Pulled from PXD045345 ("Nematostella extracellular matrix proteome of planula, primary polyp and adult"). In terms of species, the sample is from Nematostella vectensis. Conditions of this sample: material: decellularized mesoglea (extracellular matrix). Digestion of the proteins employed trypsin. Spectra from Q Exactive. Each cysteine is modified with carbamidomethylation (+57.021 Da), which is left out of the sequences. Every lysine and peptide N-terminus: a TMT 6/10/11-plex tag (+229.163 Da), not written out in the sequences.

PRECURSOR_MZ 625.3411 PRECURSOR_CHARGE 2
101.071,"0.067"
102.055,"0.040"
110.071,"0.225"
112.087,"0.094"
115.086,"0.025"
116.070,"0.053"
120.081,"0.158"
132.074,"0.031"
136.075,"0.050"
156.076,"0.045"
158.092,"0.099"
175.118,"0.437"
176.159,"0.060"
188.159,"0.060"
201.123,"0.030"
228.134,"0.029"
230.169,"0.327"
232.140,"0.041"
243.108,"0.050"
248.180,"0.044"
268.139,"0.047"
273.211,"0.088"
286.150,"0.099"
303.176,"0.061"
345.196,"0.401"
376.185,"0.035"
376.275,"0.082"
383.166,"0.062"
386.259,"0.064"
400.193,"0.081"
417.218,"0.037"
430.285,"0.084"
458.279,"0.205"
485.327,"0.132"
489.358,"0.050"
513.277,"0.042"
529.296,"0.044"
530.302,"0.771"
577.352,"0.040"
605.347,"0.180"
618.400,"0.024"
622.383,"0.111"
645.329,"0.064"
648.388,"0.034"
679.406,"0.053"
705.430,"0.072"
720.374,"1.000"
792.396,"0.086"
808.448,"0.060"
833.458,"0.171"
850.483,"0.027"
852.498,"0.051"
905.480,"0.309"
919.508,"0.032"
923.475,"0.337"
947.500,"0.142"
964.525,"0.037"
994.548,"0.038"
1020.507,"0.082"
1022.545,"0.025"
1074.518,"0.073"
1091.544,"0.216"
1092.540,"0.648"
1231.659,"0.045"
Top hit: DLFDLNQR
Confidence: 99%
Alternative assignments: none close
Modified residues: only the fixed ones
Elemental formula: C52[13C]4H89N14[15N]O17
Share of listed intensity explained: 61%
Cleavages seen: 7 of 7
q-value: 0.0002
Protein: Peptidase M20 domain-containing protein 2 (NEMVEDRAFT_v1g239366, A7RMG7)
Residues: 19-26
Species: Nematostella vectensis
Observed mass: 1248.668 Da
Matched peaks: 101.07 = immonium Q | 112.09 = immonium R-NH3 | 120.08 = immonium F | 158.09 = y1-NH3 | 175.12 = y1 | 228.13 = int LN | 230.17 = cleaved tag | 243.11 = int NQ | 286.15 = y2-NH3 | 303.18 = y2 | 345.20 = b1 | 376.19 = int LFD | 400.19 = y3-NH3 | 417.22 = y3 | 430.29 = a2 | 458.28 = b2 | 513.28 = y4-NH3 | 530.30 = y4 | 577.35 = a3 | 605.35 = b3 | 645.33 = y5 | 720.37 = b4 | 792.40 = y6 | 833.46 = b5 | 905.48 = y7 | 919.51 = a6 | 947.50 = b6